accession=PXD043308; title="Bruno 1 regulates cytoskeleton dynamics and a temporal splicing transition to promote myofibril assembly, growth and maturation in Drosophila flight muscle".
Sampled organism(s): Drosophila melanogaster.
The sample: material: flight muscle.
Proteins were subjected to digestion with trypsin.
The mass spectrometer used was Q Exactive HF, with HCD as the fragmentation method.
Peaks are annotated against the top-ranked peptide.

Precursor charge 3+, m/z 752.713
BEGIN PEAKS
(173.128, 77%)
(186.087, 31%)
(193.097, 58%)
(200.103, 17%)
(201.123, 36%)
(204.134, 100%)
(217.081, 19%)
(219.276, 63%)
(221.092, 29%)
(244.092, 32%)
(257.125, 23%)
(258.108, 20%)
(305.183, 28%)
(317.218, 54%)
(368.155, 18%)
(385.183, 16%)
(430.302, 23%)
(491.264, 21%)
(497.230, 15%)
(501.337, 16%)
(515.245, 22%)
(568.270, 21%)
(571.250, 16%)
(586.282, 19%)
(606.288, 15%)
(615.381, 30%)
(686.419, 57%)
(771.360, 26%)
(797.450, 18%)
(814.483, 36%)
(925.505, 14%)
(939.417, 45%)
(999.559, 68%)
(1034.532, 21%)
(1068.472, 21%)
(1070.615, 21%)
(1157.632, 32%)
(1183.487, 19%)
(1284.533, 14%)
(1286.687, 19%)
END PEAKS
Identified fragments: 204.13 -> y(2) +GK; 317.22 -> y(3) +L; 430.30 -> y(4) +L; 501.34 -> y(5) +A; 615.38 -> y(6) +N; 686.42 -> y(7) +A; 814.48 -> y(8) +Q; 999.56 -> y(10) +GQ; 1157.63 -> y(12) +SA; 201.12 -> b(2) +TV; 515.25 -> b(5) +QDA; 586.28 -> b(6) +A; 771.36 -> b(8) +GQ; 797.45 -> y(8)-NH3; 925.51 -> y(9)-NH3; 497.23 -> b(5)-H2O; 568.27 -> b(6)-H2O; 173.13 -> a(2); 186.09 -> int GQ; 200.10 -> int QA; 217.08 -> int ES; 244.09 -> int QD; 257.13 -> int QQ; 258.11 -> int QE; 385.18 -> int GQAQ
Leading candidate: TVQDAAGQAQESAGQQANALLGK
Probability correct: 0.99
Mods: none
Formula: C92H154N30O36
Matched intensity: 67%
Backbone bonds with an ion: 13 of 22
Observed mass: 2255.117 Da